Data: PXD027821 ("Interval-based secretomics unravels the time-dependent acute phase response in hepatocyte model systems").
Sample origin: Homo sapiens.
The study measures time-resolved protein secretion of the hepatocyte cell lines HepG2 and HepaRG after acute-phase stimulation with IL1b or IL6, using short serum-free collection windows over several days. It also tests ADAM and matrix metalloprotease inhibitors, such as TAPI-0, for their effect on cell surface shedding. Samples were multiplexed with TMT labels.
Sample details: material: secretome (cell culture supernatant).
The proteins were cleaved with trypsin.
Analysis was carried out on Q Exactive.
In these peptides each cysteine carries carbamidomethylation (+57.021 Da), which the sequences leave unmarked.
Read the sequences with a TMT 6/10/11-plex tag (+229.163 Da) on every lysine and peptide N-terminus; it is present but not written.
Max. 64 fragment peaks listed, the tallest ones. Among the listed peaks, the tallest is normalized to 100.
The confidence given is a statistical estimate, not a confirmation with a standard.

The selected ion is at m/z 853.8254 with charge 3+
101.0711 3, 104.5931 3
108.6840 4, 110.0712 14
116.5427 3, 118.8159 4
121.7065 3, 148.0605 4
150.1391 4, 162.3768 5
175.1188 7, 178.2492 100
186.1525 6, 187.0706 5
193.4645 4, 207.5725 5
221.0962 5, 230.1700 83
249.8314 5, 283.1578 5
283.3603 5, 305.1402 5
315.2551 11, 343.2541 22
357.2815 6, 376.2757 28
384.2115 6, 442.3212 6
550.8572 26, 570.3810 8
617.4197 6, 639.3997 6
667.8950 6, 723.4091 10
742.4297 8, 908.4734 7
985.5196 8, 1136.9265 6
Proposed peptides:
  LVQGDQDKTEQLEQLK | 90%
PTMs: only the fixed ones
Calculated mass: 2558.4524 Da
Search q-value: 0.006
From protein: Calcium-binding and coiled-coil domain-containing protein 2 (CALCOCO2, Q13137)
Organism: Homo sapiens
Measured neutral mass: 2558.454 Da
Residues whose order the peaks leave open: G4-D5, Q6-D7, K8-E13, Q14-L15
Fragment ions: imm(Q) at 101.0711 | tag ion at 230.1700 | b1 at 343.2541 | y1 at 376.2757 | b2 at 442.3212 | b3 at 570.3810 | y3 at 617.4197 | b5 at 742.4297 | b7 at 985.5196